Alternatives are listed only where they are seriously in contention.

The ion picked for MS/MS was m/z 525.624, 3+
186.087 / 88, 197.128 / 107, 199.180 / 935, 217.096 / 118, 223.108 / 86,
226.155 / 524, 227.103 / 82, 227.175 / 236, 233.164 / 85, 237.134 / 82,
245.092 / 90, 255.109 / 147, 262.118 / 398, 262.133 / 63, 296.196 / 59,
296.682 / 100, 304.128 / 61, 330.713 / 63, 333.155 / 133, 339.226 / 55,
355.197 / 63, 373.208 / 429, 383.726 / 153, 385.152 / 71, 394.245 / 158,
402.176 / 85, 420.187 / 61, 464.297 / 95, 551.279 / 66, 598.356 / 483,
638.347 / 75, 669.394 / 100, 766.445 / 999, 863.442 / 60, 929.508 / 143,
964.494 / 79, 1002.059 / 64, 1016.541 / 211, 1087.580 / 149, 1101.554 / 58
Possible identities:
1. IIFNASYPAPKPEK | firm, 99%
Mods: none
Molecular formula: C75H115N17O20
Theoretical neutral mass: 1573.8504 Da
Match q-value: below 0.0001
From protein: Uncharacterized protein (CT0828, Q8KE62)
Residues whose order the peaks leave open: F3-N4, P10-K11, P12-K14
Interpreted peaks:
186.09: int(NA)
199.18: a2
226.16: int(PK)
227.10: int(PE)
227.18: b2
262.12: int(FN)
333.16: int(FNA)
355.20: y3-H2O
373.21: y3
383.73: y7++
394.25: int(PAPK)
420.19: int(FNAS)
598.36: y5
669.39: y6
766.45: y7
929.51: y8
1016.54: y9
1087.58: y10
Apparently also in the isolation window: KVVHQIPVVHTSESGAATLK (4+, m/z 526.05): b4 464.30, y9 863.44, y10 964.49, y11 1101.55

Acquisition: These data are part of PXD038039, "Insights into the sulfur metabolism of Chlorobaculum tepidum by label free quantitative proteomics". The sample analysed here came from Chlorobaculum tepidum TLS. Experimental condition: material: whole cell lysate; time: 20 hours post incubation. enzyme=trypsin. Fragmentation mode: HCD.